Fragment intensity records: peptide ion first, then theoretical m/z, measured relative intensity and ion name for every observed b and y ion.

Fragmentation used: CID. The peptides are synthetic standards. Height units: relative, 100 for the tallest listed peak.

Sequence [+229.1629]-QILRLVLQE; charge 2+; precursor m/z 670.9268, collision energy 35
276.119 4 y2
358.229 28 b1
370.753 23 b4 2+
389.203 4 y3
427.295 16 b5 2+
471.313 22 b2
476.829 39 b6 2+
488.271 1 y4
533.371 45 b7 2+
584.397 16 b3
597.400 100 b8 2+
601.356 4 y5
740.498 9 b4
757.457 10 y6
853.582 6 b5
870.541 23 y7
952.651 23 b6
983.625 36 y8
1065.735 28 b7
1193.793 3 b8

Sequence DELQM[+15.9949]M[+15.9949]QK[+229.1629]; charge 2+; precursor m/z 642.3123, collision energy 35
245.077 10 b2
358.161 10 b3
376.276 48 y1
399.706 14 y4 2+
463.735 42 y5 2+
486.219 9 b4
504.334 27 y2
520.278 100 y6 2+
584.799 9 y7 2+
633.255 46 b5
651.370 26 y3
780.290 10 b6
798.405 51 y4
908.349 18 b7
926.464 12 y5
1039.548 1 y6

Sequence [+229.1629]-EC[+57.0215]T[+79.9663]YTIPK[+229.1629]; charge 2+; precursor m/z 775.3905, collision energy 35
359.213 8 b1
376.276 15 y1
473.328 100 y2
519.243 5 b2
586.413 13 y3
687.460 13 y4
700.257 4 b3
850.524 43 y5
863.321 2 b4
964.368 3 b5
1031.538 3 y6
1077.453 10 b6
1174.505 4 b7
1191.568 3 y7

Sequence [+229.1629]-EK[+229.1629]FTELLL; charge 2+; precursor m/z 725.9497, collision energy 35
358.270 1 y3
359.213 3 b1
482.797 6 b4 2+
546.847 5 y7 2+
547.318 72 b5 2+
603.860 96 b6 2+
660.402 100 b7 2+
716.471 17 b2
863.539 1 b3
964.587 2 b4
1092.687 4 y7
1093.629 5 b5
1206.714 3 b6

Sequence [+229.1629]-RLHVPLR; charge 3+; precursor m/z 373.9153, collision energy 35
175.119 84 y1
193.132 12 y3 2+
242.666 3 y4 2+
250.181 3 b2 2+
288.203 10 y2
311.195 11 y5 2+
318.711 20 b3 2+
367.737 100 y6 2+
385.256 76 y3
386.271 19 b1
416.771 38 b5 2+
473.313 95 b6 2+
484.324 22 y4
499.355 3 b2
621.383 8 y5
636.414 4 b3
734.467 2 y6
735.483 5 b4

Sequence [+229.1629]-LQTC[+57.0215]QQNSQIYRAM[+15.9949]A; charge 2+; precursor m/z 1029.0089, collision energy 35
343.254 10 b1
464.229 5 y4
471.313 14 b2
572.361 8 b3
599.288 2 y10 2+
627.292 12 y5
732.391 5 b4
740.376 10 y6
743.332 3 y12 2+
793.856 1 y13 2+
857.885 2 y14 2+
860.450 12 b5
868.435 8 y7
875.449 36 b12 2+
910.967 37 b13 2+
955.467 20 y8
984.485 47 b14 2+
988.508 100 b6
1069.510 6 y9
1102.551 12 b7
1189.583 7 b8
1197.568 8 y10
1317.642 16 b9
1325.627 5 y11
1430.726 26 b10
1485.657 12 y12
1586.705 18 y13
1593.789 12 b11
1714.764 14 y14
1820.927 3 b13